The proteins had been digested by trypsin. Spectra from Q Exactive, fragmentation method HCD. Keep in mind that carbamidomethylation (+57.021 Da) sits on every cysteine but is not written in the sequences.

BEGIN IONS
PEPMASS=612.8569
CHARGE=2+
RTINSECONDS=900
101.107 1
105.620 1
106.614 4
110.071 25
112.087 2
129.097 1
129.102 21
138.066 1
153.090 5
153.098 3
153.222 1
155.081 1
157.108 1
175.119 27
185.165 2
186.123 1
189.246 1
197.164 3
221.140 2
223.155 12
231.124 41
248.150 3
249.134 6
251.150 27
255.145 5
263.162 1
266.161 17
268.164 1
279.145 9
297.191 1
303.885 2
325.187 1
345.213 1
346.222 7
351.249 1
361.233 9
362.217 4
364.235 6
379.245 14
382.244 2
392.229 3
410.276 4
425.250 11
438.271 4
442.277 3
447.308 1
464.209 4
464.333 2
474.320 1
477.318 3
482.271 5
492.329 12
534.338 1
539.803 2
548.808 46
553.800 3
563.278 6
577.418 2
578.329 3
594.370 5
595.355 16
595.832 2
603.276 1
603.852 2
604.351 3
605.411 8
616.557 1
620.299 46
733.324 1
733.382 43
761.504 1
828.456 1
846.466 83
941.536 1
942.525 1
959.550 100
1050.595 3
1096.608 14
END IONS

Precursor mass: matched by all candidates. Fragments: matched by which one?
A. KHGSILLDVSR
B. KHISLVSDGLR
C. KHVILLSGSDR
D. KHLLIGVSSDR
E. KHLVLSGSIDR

D

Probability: 99%
Assignments:
ion	m/z
a1	101.107
H immonium	110.071
R-NH3 immonium	112.087
y1-H2O	157.108
y1	175.119
int(HL-CO)	223.155
b2-H2O	248.150
b2-NH3	249.134
int(HL)	251.150
b2	266.161
a3	351.249
b3-H2O	361.233
b3-NH3	362.217
int(HLL)	364.235
b3	379.245
y4	464.209
a4	464.333
b4-H2O	474.320
int(HLLI)	477.318
b4	492.329
y10-H2O^2	539.803
y10^2	548.808
y5	563.278
a5	577.418
y6-NH3	603.276
p-H2O^2	603.852
b5	605.411
y6	620.299
y7	733.382
b7	761.504
y8-H2O	828.456
y8	846.466
y9-H2O	941.536
y9-NH3	942.525
y9	959.550
b10	1050.595
y10	1096.608